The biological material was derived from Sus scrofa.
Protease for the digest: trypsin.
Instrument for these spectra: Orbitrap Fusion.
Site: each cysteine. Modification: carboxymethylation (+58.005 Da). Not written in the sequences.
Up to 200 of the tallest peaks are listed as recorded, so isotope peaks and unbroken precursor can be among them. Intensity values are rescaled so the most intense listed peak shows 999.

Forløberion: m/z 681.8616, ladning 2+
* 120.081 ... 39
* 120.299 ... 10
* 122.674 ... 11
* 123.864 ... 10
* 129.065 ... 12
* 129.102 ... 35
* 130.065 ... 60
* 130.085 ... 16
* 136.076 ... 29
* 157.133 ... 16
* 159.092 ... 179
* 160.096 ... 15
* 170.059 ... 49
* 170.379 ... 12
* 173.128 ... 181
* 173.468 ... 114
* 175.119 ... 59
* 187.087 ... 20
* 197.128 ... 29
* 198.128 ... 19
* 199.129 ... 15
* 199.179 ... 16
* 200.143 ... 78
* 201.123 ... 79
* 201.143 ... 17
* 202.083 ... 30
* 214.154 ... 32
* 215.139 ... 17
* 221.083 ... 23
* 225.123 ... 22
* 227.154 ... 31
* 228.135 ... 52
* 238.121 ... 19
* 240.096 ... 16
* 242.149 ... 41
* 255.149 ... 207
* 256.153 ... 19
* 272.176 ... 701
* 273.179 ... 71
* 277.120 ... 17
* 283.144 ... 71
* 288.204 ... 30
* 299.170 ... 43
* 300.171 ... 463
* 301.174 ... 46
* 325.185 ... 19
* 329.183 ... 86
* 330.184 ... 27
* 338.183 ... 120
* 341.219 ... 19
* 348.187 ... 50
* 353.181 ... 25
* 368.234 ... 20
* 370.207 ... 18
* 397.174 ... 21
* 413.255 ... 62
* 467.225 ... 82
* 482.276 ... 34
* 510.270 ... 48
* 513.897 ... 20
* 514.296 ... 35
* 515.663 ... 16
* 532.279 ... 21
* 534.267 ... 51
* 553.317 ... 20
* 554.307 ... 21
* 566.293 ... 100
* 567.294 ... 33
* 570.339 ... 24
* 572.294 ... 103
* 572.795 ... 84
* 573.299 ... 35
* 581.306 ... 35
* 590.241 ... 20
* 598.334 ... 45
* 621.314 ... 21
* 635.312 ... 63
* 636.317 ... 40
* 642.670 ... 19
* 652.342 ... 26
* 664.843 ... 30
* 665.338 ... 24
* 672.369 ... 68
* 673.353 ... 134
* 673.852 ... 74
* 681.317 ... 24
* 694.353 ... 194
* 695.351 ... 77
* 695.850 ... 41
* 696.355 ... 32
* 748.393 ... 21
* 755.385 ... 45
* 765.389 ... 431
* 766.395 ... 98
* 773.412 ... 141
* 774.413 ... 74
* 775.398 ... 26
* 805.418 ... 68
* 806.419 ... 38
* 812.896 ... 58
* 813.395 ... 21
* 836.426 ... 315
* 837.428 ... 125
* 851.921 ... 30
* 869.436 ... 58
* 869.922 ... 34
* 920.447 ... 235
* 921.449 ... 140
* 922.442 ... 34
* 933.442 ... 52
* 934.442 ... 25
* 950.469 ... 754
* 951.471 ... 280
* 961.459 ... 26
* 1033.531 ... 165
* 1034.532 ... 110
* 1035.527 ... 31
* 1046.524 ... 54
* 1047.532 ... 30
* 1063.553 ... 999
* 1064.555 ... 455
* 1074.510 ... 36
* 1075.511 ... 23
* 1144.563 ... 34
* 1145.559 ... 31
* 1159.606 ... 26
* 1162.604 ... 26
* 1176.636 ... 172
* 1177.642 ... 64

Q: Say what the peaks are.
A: y9 at 1063.55, y8 at 950.47, a2 at 272.18, b2 at 300.17, y9 iso1 at 1064.56, y6 at 765.39, y7 at 836.43, y8 iso1 at 951.47, y5 at 694.35, immonium W at 159.09, y10 at 1176.64, precursor-NH3 2+ at 673.35, y7 iso1 at 837.43, y2 at 338.18, y4 at 566.29, y6 iso1 at 766.40, y3 at 467.23, y5 iso1 at 695.35, precursor-NH3 2+ iso1 at 673.85, a2 iso1 at 273.18, y10 iso1 at 1177.64, b3 at 413.26, y1 at 175.12, y9-NH3 at 1046.52, int LN at 228.14, y8-NH3 at 933.44, b4-NH3 at 510.27, b2 iso1 at 301.17, b5 at 598.33, int LNA at 299.17, b5-NH3 at 581.31, y4 iso1 at 567.29, y5 iso2 at 696.36, y9-NH3 iso1 at 1047.53, immonium Y at 136.08, y10-NH3 at 1159.61, b6-NH3 at 652.34, y8-NH3 iso1 at 934.44, a5 at 570.34, y9 2+ at 532.28, int LLN at 341.22, int LNAA at 370.21, immonium W iso1 at 160.10

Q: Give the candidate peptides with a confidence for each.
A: WLLNAAQVEYR
Confidence: 99%
Lower-ranked matches: -

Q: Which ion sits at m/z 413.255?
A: Peak m/z 413.255 -> b3: the first 3 residues (WLL), charge 1+.

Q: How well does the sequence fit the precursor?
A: The theoretical value, m/z 681.8619, yields a relative error of -0.4 ppm.

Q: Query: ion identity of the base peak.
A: m/z 1063.553: y9, the last 9 residues (LNAAQVEYR), charge 1+.